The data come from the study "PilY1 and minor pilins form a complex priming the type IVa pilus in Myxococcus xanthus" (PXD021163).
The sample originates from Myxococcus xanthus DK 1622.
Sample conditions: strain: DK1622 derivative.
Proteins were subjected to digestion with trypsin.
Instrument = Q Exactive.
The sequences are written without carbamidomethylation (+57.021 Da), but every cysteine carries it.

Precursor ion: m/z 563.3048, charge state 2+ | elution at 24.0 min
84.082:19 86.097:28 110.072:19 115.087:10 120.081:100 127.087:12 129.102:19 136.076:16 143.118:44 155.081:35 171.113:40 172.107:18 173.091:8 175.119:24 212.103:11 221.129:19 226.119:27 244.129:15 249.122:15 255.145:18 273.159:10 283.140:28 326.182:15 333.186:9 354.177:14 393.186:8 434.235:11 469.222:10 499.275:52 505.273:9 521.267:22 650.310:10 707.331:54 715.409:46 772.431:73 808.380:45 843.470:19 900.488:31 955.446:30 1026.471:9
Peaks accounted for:
y1 175.119
y3 333.186
y4 434.235
y5 505.273
y7 715.409
y8 772.431
y9 843.470
y10 900.488
y11²⁺ 499.275
b3 226.119
b4 283.140
b5 354.177
b6-H2O 393.186
a4 255.145
a5 326.182
internal-GPG 212.103
Imm-L/I 86.097
Best hit: AGPGAGPLATSAR
Confidence in the match: 99%
Also possible: none close
Monoisotopic mass: 1124.5938 Da; Share of listed intensity explained: 42%; Precursor neutral mass: 1124.595 Da
Another precursor seems to contribute: VAFTGETSTGR [z=2] - b2 171.113, y5 521.267, y6 650.310, y7 707.331, y8 808.380, y9 955.446